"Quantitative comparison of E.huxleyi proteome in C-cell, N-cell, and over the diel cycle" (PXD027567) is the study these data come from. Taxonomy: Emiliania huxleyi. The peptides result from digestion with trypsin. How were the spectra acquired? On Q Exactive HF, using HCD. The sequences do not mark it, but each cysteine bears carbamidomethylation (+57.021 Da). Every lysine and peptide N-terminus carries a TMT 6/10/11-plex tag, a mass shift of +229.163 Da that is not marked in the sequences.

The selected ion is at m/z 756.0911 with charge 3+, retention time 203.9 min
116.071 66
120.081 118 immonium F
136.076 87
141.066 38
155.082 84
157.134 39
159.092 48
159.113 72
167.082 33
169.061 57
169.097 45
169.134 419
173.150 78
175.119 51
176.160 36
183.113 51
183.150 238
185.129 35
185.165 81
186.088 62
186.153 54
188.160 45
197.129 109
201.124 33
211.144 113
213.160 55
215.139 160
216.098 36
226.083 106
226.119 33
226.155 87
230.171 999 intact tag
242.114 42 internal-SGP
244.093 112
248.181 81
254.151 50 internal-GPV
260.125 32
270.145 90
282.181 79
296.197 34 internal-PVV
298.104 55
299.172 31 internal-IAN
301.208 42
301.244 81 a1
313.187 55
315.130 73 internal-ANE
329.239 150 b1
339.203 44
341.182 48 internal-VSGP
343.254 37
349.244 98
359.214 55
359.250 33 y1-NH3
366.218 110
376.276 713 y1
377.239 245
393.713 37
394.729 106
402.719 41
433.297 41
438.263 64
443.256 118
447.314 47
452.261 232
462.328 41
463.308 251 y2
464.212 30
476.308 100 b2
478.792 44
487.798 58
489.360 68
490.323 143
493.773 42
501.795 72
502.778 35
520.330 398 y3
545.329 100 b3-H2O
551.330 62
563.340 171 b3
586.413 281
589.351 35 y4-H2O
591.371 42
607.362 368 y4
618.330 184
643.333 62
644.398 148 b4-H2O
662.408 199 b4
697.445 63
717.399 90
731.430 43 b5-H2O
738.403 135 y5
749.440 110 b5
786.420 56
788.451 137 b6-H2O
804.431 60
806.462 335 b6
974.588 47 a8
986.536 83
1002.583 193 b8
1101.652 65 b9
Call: VFSVSGPVVIANEMSGSK
Posterior probability: 99%
PTMs: only the fixed ones; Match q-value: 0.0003; Protein match: H(+)-transporting two-sector ATPase (ATPVA, R1FNW2); Location: 11-28; Residues whose order the peaks leave open: P7-V8, I10-E13